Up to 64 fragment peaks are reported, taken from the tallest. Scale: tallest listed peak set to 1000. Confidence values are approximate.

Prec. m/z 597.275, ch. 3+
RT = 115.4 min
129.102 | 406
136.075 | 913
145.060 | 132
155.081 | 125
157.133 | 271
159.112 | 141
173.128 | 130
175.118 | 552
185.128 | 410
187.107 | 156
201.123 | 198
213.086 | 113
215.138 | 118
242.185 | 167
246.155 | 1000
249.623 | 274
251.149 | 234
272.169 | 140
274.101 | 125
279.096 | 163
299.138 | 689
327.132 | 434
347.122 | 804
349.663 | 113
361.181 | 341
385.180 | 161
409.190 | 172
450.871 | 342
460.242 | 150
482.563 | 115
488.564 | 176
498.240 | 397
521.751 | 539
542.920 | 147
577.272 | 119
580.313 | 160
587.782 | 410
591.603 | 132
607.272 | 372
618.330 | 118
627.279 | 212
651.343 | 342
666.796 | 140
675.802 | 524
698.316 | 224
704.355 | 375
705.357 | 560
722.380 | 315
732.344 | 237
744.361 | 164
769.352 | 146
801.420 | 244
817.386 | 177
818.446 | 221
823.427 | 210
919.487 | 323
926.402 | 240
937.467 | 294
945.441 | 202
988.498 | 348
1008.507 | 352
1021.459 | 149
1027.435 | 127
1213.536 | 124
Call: YYLHSVEEAAEHN[+0.9840]AR, confident, 99%
Chemical formula: C78H112N22O27
Calculated mass: 1788.8067 Da
Explained intensity: 48%
Cleavages seen: 12 of 14
Order taken from the database: S5-V6
What each peak is:
ion	m/z
Y immonium	136.08
internal SV-CO	159.11
y1+	175.12
internal SV	187.11
y2+	246.16
y4++	249.62
internal LH	251.15
a2+	299.14
b2+	327.13
y6++	349.66
y3+	361.18
y7++	385.18
y12+++	450.87
y13+++	488.56
y4+	498.24
y14+++	542.92
b4+	577.27
p-NH3+++	591.60
y11++	607.27
y5+	627.28
y12-H2O++	666.80
y12++	675.80
y6+	698.32
y13++	732.34
y7+	769.35
b8+	1021.46
y9+	1027.44
y11+	1213.54

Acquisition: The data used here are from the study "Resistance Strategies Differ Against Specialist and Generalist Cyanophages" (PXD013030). Sample conditions: organism: Synechococcus; treatment: cyanophage infection. Cleaved with trypsin. Fragmentation by HCD; spectra measured on Q Exactive.